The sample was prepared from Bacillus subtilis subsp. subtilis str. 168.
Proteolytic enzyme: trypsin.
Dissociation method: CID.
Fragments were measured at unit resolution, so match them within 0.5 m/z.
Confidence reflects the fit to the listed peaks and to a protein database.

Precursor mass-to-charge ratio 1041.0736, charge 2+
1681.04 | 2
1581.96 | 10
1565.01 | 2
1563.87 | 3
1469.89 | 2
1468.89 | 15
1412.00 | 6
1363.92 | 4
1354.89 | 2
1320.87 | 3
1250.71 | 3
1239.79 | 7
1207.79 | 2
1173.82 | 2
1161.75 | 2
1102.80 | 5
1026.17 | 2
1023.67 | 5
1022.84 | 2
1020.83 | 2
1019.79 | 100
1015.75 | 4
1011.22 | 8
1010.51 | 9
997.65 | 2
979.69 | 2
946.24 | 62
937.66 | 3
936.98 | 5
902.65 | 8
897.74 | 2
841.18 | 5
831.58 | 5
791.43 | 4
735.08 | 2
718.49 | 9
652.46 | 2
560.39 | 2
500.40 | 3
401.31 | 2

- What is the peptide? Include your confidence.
  (carb)-FPLVLGGDHSIAIGTLAGTAK (0.85) / anything else (0.15)

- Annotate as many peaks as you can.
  [(401.31, "b3"), (500.40, "b4"), (560.39, "y6"), (652.46, "b6-H2O"), (718.49, "y8"), (791.43, "y17²⁺"), (831.58, "y9"), (841.18, "y18²⁺"), (902.65, "y10"), (946.24, "y20²⁺"), (979.69, "b9"), (997.65, "y11-H2O"), (1015.75, "y11"), (1102.80, "y12"), (1161.75, "b11-H2O"), (1239.79, "y13"), (1250.71, "b12"), (1363.92, "b13"), (1412.00, "y15"), (1468.89, "y16"), (1469.89, "y16 13C"), (1563.87, "y17-H2O"), (1581.96, "y17"), (1681.04, "y18")]